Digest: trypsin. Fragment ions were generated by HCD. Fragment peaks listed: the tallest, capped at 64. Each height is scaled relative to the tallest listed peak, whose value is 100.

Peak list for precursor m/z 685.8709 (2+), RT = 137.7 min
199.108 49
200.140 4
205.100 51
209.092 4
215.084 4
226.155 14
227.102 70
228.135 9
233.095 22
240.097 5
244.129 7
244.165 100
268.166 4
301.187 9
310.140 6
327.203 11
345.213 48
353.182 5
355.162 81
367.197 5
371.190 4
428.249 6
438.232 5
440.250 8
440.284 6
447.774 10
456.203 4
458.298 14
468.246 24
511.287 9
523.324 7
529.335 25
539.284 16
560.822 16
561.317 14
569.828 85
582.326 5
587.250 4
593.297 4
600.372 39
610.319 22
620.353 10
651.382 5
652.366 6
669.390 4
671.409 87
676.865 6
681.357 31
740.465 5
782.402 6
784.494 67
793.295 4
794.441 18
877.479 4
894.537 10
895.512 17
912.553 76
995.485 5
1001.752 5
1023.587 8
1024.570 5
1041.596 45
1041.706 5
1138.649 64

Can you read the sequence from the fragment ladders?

The neutral mass is 1369.727 Da for the 2+ precursor at m/z 685.8709.

We read the y series from the C-terminus, starting from water plus a proton (19.018):
y2 244.165: +225.147 = a gap that could be K + P
y3 345.213: +101.048 = T
y4 458.298: +113.085 = L/I
y5 529.335: +71.037 = A
y6 600.372: +71.037 = A
y7 671.409: +71.037 = A
y8 784.494: +113.085 = L/I
y9 912.553: +128.059 = Q
y10 1041.596: +129.043 = E
y11 1138.649: +97.053 = P
Final y -> MH+: 232.09 = a gap that could be M + T

b series, read from the N-terminus, beginning at a proton (1.007):
b2 233.095: +232.088 = a gap that could be M + T
b 587.250: +354.155 = a gap (residues unknown)

What the steps support is <gap 232.088>PEQLAAALT<gap 225.147>; they leave the rest open. L stands for leucine or isoleucine, which have the same mass.

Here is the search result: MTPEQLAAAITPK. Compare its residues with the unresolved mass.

- MT: calculated 232.088, observed 232.088
- PK: calculated 225.148, observed 225.147
Total: 1369.728 Da calculated, 1369.727 Da from the precursor.

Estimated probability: 99%
Ions assigned: internal-TP (199.108), a2 (205.100), internal-PE-H2O (209.092), b2-H2O (215.084), y2-H2O (226.155), internal-PE (227.102), b2 (233.095), y2 (244.165), y3-H2O (327.203), y3 (345.213), internal-EQL-H2O (353.182), internal-PEQ (355.162), internal-EQL (371.190), y4-H2O (440.284), y9-H2O^2 (447.774), y4 (458.298), internal-PEQL (468.246), y5 (529.335), internal-PEQLA (539.284), y11-H2O^2 (560.822), y11-NH3^2 (561.317), y11^2 (569.828), b5 (587.250), y6 (600.372), internal-PEQLAA (610.319), y12^2 (620.353), y7 (671.409), parent-H2O^2 (676.865), y8 (784.494), y9-H2O (894.537), y9 (912.553), y10-H2O (1023.587), y10-NH3 (1024.570), y10 (1041.596), y11 (1138.649)